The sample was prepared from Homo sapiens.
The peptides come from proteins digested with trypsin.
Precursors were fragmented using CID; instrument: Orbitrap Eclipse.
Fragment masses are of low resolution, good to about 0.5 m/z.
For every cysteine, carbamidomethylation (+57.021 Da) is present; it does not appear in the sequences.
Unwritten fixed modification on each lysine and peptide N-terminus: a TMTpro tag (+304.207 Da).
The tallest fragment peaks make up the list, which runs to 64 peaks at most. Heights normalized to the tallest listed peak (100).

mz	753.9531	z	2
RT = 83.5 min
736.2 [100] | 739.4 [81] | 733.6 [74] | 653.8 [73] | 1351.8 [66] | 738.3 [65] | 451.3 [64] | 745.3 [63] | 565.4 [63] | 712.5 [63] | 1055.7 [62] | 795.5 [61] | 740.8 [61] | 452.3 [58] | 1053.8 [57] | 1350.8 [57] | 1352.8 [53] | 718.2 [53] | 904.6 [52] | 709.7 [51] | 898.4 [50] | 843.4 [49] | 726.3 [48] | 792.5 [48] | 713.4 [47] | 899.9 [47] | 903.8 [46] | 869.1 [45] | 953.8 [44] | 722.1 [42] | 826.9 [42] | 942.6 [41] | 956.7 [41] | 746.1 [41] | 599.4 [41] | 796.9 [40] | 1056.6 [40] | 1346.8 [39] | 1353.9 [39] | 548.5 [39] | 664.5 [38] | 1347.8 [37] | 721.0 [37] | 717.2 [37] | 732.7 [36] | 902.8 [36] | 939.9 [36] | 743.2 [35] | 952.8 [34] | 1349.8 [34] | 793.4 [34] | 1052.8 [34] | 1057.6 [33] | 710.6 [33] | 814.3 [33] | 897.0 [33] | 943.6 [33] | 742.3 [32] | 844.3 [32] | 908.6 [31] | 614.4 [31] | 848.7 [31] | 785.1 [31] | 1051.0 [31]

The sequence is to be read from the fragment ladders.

In neutral form, the 2+ precursor at m/z 753.9531 has a mass of 1505.892 Da.

The y series is read from the C-terminus and starts from water plus a proton (19.018):
y1 451.3: +432.3 = K(+304.21)
y2 565.4: +114.1 = N
y3 664.5: +99.1 = V
y4 795.5: +131.0 = M
y5 908.6: +113.1 = L/I
y6 1055.7: +147.1 = F
Final y -> MH+: 451.2 = F with the terminal +304.21

Starting from a proton (1.007), the b series reads from the N-terminus:
b2 599.4: +598.4 = a gap, perhaps F + F, or F + M(+15.99), or M + Y, or M(+15.99) + M(+15.99), after taking off the terminal +304.21
b3 712.5: +113.1 = L/I
b4 843.4: +130.9 = M
b5 942.6: +99.2 = V
Difference between MH+ less water and the last b ion: 546.3 = a gap, perhaps K(+304.21) + N

FFLMVNK is the matched peptide, and its calculated mass is 1505.893 Da. The masses do not tell L from I, so that choice is not read from the ladders.

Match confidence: 99%
Matched peaks: y1 451.3, p-H2O^2 745.3, y2 565.4, b3 712.5, y6 1055.7, y4 795.5, b4 843.4, b5 942.6, b2 599.4, y3 664.5, b4 13C 844.3, y5 908.6